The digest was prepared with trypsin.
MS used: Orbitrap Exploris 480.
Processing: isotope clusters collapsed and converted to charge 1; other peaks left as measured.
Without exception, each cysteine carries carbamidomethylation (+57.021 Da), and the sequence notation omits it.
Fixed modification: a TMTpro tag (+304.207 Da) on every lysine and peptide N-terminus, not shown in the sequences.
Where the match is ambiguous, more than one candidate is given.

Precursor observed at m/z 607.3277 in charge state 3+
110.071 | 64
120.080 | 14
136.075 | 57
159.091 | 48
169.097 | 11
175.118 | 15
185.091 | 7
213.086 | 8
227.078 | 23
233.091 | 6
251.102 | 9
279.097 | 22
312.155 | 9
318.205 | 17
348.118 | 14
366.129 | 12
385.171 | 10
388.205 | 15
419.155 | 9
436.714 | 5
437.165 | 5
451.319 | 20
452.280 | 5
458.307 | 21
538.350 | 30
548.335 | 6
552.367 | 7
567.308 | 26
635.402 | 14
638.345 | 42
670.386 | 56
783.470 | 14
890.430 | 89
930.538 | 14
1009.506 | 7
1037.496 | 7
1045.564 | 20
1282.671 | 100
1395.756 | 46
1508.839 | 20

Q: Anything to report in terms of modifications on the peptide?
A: No modifications to list.

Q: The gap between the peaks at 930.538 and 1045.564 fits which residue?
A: Spacing 115.026 -> aspartate (D), residue mass 115.027.

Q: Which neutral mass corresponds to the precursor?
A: 1818.961 Da, calculated as (m/z − 1.00728) × 3.

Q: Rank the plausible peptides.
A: FDAHDFLPEVVAR
Match probability: 99%

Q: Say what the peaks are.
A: immonium H 110.071; immonium F 120.080; y1 175.118; b4^2+ 388.205; b5-H2O^2+ 436.714; b1 452.280; b2 567.308; b3 638.345; y6 670.386; y7 783.470; b5 890.430; y8 930.538; a6 1009.506; b6 1037.496; y9 1045.564

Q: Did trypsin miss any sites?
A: The peptide contains none.